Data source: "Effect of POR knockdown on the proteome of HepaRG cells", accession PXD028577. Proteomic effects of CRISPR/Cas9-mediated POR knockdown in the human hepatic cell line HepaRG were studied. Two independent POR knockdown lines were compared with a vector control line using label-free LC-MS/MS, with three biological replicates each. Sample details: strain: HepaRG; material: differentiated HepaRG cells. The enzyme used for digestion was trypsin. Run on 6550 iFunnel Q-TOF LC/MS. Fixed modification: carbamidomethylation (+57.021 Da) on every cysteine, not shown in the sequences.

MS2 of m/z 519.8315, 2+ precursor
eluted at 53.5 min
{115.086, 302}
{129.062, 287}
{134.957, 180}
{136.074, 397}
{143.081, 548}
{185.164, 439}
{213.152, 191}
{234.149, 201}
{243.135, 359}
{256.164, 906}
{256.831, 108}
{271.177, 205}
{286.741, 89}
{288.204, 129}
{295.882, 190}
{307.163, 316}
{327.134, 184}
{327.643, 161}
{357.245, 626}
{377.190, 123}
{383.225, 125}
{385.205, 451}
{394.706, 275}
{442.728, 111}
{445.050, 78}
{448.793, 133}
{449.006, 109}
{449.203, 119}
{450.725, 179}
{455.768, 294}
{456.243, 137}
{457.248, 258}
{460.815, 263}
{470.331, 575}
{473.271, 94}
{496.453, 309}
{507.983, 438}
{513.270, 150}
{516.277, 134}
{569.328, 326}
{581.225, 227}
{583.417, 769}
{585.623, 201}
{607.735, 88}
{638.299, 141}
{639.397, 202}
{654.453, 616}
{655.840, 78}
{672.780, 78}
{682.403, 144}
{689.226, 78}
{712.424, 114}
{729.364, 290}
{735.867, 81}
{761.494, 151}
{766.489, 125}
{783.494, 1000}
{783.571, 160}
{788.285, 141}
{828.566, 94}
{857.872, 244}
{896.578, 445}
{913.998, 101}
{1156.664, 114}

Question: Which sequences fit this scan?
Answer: (+43.01)-VLEALLPLK
Match probability: 0.90

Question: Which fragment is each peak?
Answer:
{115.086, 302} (a1)
{129.062, 287} (none)
{134.957, 180} (none)
{136.074, 397} (none)
{143.081, 548} (b1)
{185.164, 439} (none)
{213.152, 191} (none)
{234.149, 201} (none)
{243.135, 359} (internal LE)
{256.164, 906} (b2)
{256.831, 108} (none)
{271.177, 205} (none)
{286.741, 89} (none)
{288.204, 129} (none)
{295.882, 190} (none)
{307.163, 316} (none)
{327.134, 184} (none)
{327.643, 161} (none)
{357.245, 626} (y3)
{377.190, 123} (none)
{383.225, 125} (none)
{385.205, 451} (b3)
{394.706, 275} (none)
{442.728, 111} (none)
{445.050, 78} (none)
{448.793, 133} (y8^2)
{449.006, 109} (none)
{449.203, 119} (none)
{450.725, 179} (none)
{455.768, 294} (none)
{456.243, 137} (b4)
{457.248, 258} (none)
{460.815, 263} (none)
{470.331, 575} (y4)
{473.271, 94} (none)
{496.453, 309} (none)
{507.983, 438} (none)
{513.270, 150} (none)
{516.277, 134} (none)
{569.328, 326} (b5)
{581.225, 227} (none)
{583.417, 769} (y5)
{585.623, 201} (none)
{607.735, 88} (none)
{638.299, 141} (none)
{639.397, 202} (none)
{654.453, 616} (y6)
{655.840, 78} (none)
{672.780, 78} (none)
{682.403, 144} (b6)
{689.226, 78} (none)
{712.424, 114} (none)
{729.364, 290} (none)
{735.867, 81} (none)
{761.494, 151} (none)
{766.489, 125} (none)
{783.494, 1000} (y7)
{783.571, 160} (none)
{788.285, 141} (none)
{828.566, 94} (none)
{857.872, 244} (none)
{896.578, 445} (y8)
{913.998, 101} (none)
{1156.664, 114} (none)

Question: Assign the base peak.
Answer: m/z 783.494 is assigned as y7, that is, the last 7 residues (EALLPLK), charge 1+.

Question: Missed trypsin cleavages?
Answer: The peptide contains none.

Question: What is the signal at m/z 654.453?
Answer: The ion y6 gives the peak at m/z 654.453; it corresponds to the last 6 residues (ALLPLK), charge 1+.